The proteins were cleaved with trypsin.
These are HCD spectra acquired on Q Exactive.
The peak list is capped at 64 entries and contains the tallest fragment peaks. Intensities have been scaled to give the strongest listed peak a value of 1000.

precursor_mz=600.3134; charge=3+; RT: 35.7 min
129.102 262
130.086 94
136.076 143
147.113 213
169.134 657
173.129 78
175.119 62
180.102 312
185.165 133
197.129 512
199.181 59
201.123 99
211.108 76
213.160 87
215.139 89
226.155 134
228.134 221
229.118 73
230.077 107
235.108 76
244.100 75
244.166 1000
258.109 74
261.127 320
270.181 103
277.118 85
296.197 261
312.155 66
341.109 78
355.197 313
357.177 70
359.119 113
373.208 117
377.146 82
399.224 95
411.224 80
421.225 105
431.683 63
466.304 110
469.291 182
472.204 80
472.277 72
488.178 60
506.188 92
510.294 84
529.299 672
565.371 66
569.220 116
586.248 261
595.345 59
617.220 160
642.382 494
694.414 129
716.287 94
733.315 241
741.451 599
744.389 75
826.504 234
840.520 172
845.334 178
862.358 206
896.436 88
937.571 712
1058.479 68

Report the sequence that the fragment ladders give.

The precursor ion at m/z 600.3134 carries charge 3+, so its neutral mass is 1797.918 Da.

Stepping through the y ions from the C-terminus, beginning from water plus a proton (19.018):
y1 147.113: +128.095 = K
y2 244.166: +97.053 = P
y3 373.208: +129.042 = E
y4 472.277: +99.069 = V
y5 529.299: +57.022 = G
y6 642.382: +113.083 = L/I
y7 741.451: +99.069 = V
y8 840.520: +99.069 = V
y9 937.571: +97.051 = P
From the final y ion to the full peptide (MH+): 861.35 = a gap, left open

We read the b series from the N-terminus, starting from a proton (1.007):
b2 228.134: +227.127 = a gap consistent with A + R, or L/I + N, or Q + V
b3 357.177: +129.043 = E
b4 472.204: +115.027 = D
b5 586.248: +114.044 = N
b6 733.315: +147.067 = F
b7 862.358: +129.043 = E
b9 1058.479: +196.121 = a gap consistent with P + V

So far the sequence reads <227.127>EDNFEPVVLGVEPK, with masses in place of the unread parts. Read L as L or I.

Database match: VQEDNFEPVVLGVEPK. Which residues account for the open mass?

VQ accounts for the 227.127 gap (calc. 227.127).
Peptide mass: 1797.915 Da (calculated).

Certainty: 0.99
Interpreted peaks:
m/z 147.113: y1
m/z 244.166: y2
m/z 373.208: y3
m/z 472.277: y4
m/z 529.299: y5
m/z 642.382: y6
m/z 741.451: y7
m/z 840.520: y8
m/z 937.571: y9
m/z 469.291: y9(2+)
m/z 228.134: b2
m/z 357.177: b3
m/z 472.204: b4
m/z 586.248: b5
m/z 733.315: b6
m/z 862.358: b7
m/z 1058.479: b9
m/z 129.102: y1-18
m/z 130.086: y1-17
m/z 226.155: y2-18
m/z 355.197: y3-18
m/z 211.108: b2-17
m/z 569.220: b5-17
m/z 716.287: b6-17
m/z 845.334: b7-17
m/z 169.134: internal PV-28
m/z 185.165: internal VL-28
m/z 197.129: internal PV
m/z 201.123: internal VE-28
m/z 213.160: internal VL
m/z 229.118: internal VE
m/z 230.077: internal DN
m/z 258.109: internal QE
m/z 270.181: internal VLG
m/z 277.118: internal FE
m/z 296.197: internal PVV
m/z 341.109: internal EDN-18
m/z 359.119: internal EDN
m/z 377.146: internal DNF
m/z 399.224: internal LGVE
m/z 466.304: internal PVVLG
m/z 506.188: internal EDNF
m/z 565.371: internal PVVLGV